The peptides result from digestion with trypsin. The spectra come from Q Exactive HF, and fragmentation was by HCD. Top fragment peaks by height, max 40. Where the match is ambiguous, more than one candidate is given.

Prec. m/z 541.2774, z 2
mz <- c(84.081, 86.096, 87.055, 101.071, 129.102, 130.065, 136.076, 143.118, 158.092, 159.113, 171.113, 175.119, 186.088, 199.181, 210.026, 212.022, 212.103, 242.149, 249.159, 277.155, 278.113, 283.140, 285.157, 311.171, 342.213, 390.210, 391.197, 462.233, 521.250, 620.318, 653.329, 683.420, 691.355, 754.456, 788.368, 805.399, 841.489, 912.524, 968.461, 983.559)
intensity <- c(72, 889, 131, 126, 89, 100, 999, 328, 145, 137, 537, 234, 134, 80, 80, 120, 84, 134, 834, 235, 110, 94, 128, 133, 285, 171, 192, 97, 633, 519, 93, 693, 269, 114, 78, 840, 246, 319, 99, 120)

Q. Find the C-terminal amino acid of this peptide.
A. Arginine [R].

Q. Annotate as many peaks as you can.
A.
175.119: y1
390.210: y4
521.250: y5
620.318: y6
691.355: y7
805.399: y8
968.461: y9
277.155: b2
391.197: b3
462.233: b4
158.092: y1-NH3
788.368: y8-NH3
249.159: a2
186.088: internal NA
278.113: internal YN
285.157: internal NAV
86.096: immonium L/I
87.055: immonium N
136.076: immonium Y

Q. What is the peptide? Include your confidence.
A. LYNAVMSAGR
Confidence in the match: 99%
Probable second peptide in the scan: VAASAPQGILR [z=2] - b2 171.113, b3 242.149, y6 683.420, y7 754.456, y8 841.489, y9 912.524, y10 983.559